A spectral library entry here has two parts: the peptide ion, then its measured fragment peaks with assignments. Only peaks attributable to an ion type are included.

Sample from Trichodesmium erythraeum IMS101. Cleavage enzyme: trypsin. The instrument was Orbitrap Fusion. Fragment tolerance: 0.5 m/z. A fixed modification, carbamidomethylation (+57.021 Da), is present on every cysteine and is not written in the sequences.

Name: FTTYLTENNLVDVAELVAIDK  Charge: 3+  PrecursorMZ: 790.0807
mz 1072.51 intensity 100 (y10),
mz 858.51 intensity 93 (y8),
mz 446.29 intensity 85 (y4),
mz 1073.58 intensity 78 (y10+i),
mz 787.39 intensity 54 (y7),
mz 545.29 intensity 47 (y5),
mz 262.11 intensity 44 (y2),
mz 859.45 intensity 39 (y8+i),
mz 375.16 intensity 38 (y3),
mz 1171.57 intensity 37 (y11),
mz 332.16 intensity 31 (b3-18),
mz 658.40 intensity 30 (y6),
mz 1067.40 intensity 26 (b9-17),
mz 599.24 intensity 26 (b10(2+)),
mz 626.31 intensity 25 (b5),
mz 447.24 intensity 24 (y4+i),
mz 221.17 intensity 23 (a2),
mz 957.54 intensity 23 (y9),
mz 1084.37 intensity 22 (b9),
mz 231.11 intensity 21 (b2-18),
mz 838.33 intensity 21 (b7-18),
mz 1068.43 intensity 21 (b9-17+i),
mz 598.29 intensity 19 (a5),
mz 970.38 intensity 17 (b8)
Confidence in the match: confident, 99%

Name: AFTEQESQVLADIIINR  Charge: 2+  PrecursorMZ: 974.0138
mz 927.58 intensity 100 (y8),
mz 814.42 intensity 72 (y7),
mz 928.55 intensity 69 (y8+i),
mz 628.39 intensity 67 (y5),
mz 1026.61 intensity 50 (y9),
mz 1241.63 intensity 44 (y11),
mz 743.40 intensity 44 (y6),
mz 1370.71 intensity 42 (y12),
mz 402.22 intensity 41 (y3),
mz 1027.55 intensity 34 (y9+i),
mz 515.31 intensity 30 (y4),
mz 289.19 intensity 26 (y2),
mz 432.17 intensity 21 (b4-17),
mz 455.26 intensity 21 (y8-18(2+)),
mz 175.10 intensity 21 (y1),
mz 629.54 intensity 21 (y5+i),
mz 219.06 intensity 20 (b2),
mz 1154.62 intensity 18 (y10),
mz 320.16 intensity 16 (b3),
mz 302.19 intensity 15 (b3-18)
Confidence in the match: confident, 99%

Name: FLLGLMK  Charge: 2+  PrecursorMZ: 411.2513
mz 233.14 intensity 100 (a2),
mz 278.13 intensity 77 (y2),
mz 561.25 intensity 74 (y5),
mz 448.18 intensity 39 (y4),
mz 147.12 intensity 33 (y1),
mz 129.16 intensity 21 (y1-18),
mz 261.08 intensity 18 (b2 or y2-17),
mz 674.39 intensity 15 (y6),
mz 391.21 intensity 14 (y3),
mz 260.13 intensity 9 (y2-18)
Confidence in the match: confident, 99%

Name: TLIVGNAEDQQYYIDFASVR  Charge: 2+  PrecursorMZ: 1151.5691
mz 579.28 intensity 100 (y5),
mz 694.32 intensity 68 (y6),
mz 215.06 intensity 68 (b2),
mz 807.40 intensity 53 (y7),
mz 970.42 intensity 52 (y8),
mz 328.19 intensity 48 (b3),
mz 187.15 intensity 39 (a2),
mz 1133.53 intensity 38 (y9),
mz 971.47 intensity 34 (y8+i),
mz 432.21 intensity 31 (y4),
mz 361.19 intensity 27 (y3),
mz 1633.67 intensity 26 (y13),
mz 427.28 intensity 24 (b4),
mz 808.38 intensity 19 (y7+i),
mz 409.14 intensity 18 (b4-18),
mz 1389.63 intensity 18 (y11),
mz 1372.58 intensity 18 (y11-17),
mz 274.13 intensity 17 (y2),
mz 175.12 intensity 16 (y1),
mz 1261.55 intensity 14 (y10),
mz 895.44 intensity 13 (b9-18),
mz 676.28 intensity 13 (y6-18),
mz 1390.75 intensity 13 (y11+i),
mz 1244.50 intensity 13 (y10-17),
mz 651.33 intensity 12 (b7-18)
Confidence in the match: confident, 99%